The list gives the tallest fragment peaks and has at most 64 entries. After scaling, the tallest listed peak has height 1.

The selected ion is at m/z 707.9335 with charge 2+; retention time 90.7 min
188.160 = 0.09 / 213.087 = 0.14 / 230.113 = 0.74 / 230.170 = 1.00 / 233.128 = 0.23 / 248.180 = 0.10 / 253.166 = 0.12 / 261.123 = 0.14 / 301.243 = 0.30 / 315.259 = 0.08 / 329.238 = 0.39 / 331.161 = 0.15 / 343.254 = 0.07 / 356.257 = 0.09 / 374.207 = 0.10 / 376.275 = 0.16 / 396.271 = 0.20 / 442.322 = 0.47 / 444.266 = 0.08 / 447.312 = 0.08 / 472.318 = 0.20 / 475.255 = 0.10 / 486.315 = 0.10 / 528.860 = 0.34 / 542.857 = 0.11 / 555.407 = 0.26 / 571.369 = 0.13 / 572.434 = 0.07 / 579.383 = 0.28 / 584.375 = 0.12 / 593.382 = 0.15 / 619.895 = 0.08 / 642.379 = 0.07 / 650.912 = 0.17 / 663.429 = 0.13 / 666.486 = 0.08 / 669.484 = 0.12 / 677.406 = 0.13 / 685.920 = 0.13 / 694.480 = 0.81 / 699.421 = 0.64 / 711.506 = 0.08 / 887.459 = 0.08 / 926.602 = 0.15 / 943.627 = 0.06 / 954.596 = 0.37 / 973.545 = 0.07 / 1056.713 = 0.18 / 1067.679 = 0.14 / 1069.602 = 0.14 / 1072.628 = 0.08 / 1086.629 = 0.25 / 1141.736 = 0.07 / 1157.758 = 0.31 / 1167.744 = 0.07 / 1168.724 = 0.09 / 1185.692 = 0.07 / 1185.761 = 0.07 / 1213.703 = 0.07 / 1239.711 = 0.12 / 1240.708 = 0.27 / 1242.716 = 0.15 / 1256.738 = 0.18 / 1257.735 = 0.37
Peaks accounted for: whole tag at 230.170, b4-NH3 at 694.480, y2 at 230.113, parent-NH3++ at 699.421, b2 at 442.322, b1 at 329.238, b6-NH3 at 954.596, a8 at 1157.758, a1 at 301.243, b3 at 555.407, y9 at 1086.629, int. PY-CO at 233.128, b5-NH3++ at 396.271, y3 at 331.161, b8++ at 593.382, int. PY at 261.123, y2-NH3 at 213.087, y9-NH3 at 1069.602, b7-NH3 at 1067.679, b8-H2O++ at 584.375, b7++ at 542.857, int. PYL at 374.207, b6++ at 486.315, int. PYLT at 475.255, b8-NH3 at 1168.724, b4 at 711.506, b8 at 1185.761, y8 at 973.545, b8-H2O at 1167.744
Possible sequences:
* [+229.1629]-VILRPYLTPN | 0.99
PTMs: a TMT 6/10/11-plex tag on the N-terminus
Molecular formula: C64[13C]4H112N15[15N]O16
Calculated mass: 1413.8547 Da
Precursor mass error: -1.6 ppm
Share of listed intensity explained: 62%
Cleavages seen: 7 of 9
From protein: Aminopeptidase N (Anpep, P97449)
Protein positions: 87-96
Precursor neutral mass: 1413.852 Da
Termini: one end was not made by the enzyme
Stretches of unproven order: P5-Y6, P9-N10

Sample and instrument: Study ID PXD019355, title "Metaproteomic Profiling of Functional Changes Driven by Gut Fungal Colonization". The biological source of the sample is Mus musculus. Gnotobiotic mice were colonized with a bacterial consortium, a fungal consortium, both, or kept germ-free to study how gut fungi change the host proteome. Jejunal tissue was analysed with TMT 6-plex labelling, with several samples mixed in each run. Sample conditions: material: jejunal tissue. Protease: trypsin. Precursors were fragmented using HCD; instrument: Orbitrap Fusion Lumos.